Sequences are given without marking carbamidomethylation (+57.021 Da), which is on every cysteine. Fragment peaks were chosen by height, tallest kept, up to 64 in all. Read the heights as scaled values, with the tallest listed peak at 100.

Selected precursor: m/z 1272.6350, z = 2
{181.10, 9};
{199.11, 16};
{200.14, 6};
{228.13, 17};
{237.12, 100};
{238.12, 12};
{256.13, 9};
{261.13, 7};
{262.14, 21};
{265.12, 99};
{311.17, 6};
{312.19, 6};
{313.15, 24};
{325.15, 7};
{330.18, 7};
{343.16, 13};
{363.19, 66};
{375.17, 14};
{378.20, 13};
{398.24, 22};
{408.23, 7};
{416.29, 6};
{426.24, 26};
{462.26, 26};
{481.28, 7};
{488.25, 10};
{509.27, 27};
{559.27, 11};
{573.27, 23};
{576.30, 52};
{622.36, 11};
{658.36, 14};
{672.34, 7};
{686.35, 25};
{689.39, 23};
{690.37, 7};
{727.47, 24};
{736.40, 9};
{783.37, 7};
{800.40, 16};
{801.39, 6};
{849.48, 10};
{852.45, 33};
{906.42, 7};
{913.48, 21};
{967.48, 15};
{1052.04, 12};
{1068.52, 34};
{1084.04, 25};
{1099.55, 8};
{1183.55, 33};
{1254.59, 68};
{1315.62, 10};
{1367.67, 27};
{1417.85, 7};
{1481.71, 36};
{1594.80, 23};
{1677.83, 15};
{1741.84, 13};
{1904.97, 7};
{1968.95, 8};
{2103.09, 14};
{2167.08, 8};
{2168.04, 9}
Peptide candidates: {"TYLPTGGLM(ox)LNIADTDYLNVTDK": "firm, 99%"}
Modified residues: oxidation on M9 | Molecular formula: C112H178N26O39S | Calculated monoisotopic mass: 2543.2465 Da | Error: +3.5 ppm | Bonds covered: 17 of 22 | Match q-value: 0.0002 | Observed mass: 2543.255 Da
Matched peaks: a2 (237.12); b2 (265.12); y11 (1254.59); y3 (363.19); b5 (576.30); y13 (1481.71); y9 (1068.52); y10 (1183.55); y7 (852.45); y12 (1367.67); y4 (462.26); int. PTGGL (426.24); y20²⁺ (1084.04); int. PTGG (313.15); y6 (689.39); int. PTGGLM(ox) (573.27); y14 (1594.80); y2 (262.14); int. LN (228.13); int. PT (199.11); y8 (967.48); y15-CH4SO (1677.83); int. M(ox)LN (375.17); b3 (378.20); y15 (1741.84); y20-CH4SO²⁺ (1052.04); int. PTG-H2O (238.12); y5-NH3 (559.27); int. LM(ox)LN (488.25); int. PTG (256.13); int. PT-H2O (181.10); y20 (2167.08); b18 (1968.95); b7-H2O (672.34); int. LM(ox) (261.13); y18-CH4SO (1904.97); int. LN-CO (200.14); int. LPT (312.19)

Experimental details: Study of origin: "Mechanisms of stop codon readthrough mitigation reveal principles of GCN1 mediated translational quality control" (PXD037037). The study covers Caenorhabditis elegans and Homo sapiens. The study examines how metazoan cells clear proteins made by stop codon readthrough into the 3′UTR, involving the BAG6 chaperone complex and the ribosome collision sensor GCN1. Proteomics covers affinity pull-downs (GFP-Trap interactome and mRNA pull-down of a YFP reporter) from C. elegans and samples from human HEK293 cells. enzyme=trypsin. The spectra come from Q Exactive HF, and fragmentation was by HCD.